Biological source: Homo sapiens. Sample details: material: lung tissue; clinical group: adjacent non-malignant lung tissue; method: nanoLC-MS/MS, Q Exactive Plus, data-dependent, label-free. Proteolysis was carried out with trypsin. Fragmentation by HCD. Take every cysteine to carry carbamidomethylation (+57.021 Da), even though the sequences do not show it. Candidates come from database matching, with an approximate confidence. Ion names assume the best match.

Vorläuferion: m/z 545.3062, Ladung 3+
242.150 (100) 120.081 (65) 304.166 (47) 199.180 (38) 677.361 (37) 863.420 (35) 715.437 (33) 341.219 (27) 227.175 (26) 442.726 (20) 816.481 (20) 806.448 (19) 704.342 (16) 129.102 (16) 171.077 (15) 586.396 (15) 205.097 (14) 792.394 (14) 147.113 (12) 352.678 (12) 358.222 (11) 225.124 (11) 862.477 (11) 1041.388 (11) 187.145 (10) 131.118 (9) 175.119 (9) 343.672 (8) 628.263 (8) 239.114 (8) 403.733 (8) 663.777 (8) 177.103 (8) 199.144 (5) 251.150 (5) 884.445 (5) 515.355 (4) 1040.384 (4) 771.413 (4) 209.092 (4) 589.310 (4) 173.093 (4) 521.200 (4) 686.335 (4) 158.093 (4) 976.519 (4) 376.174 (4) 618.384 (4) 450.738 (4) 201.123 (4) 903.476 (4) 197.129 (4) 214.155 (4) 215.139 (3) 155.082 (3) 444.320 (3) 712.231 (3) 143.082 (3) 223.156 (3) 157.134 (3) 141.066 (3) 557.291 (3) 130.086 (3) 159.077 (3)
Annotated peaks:
- y1 +K, 147.11
- y4 +LAL, 444.32
- y5 +A, 515.36
- y6 +A, 586.40
- y7 +E, 715.44
- y7++, 358.22
- y8 +T, 816.48
- b2 +TH, 239.11
- b3 +H, 376.17
- b6 +LSQ, 704.34
- b6++, 352.68
- y1-H2O, 129.10
- y1-NH3, 130.09
- b6-H2O, 686.34
- b6-H2O++, 343.67
- b8-H2O++, 450.74
Sequence: THHLSQITEAALALK with an M+1 precursor (0.90)
Modifications: none | Molecular formula: C72H121N21O22 | Calculated monoisotopic mass: 1631.8995 Da | Share of listed intensity explained: 21% | Bonds covered: 9 of 14 | Precursor neutral mass: 1632.897 Da (M+1 peak) | Stretches of unproven order: T1-H2, L4-Q6, L12-L14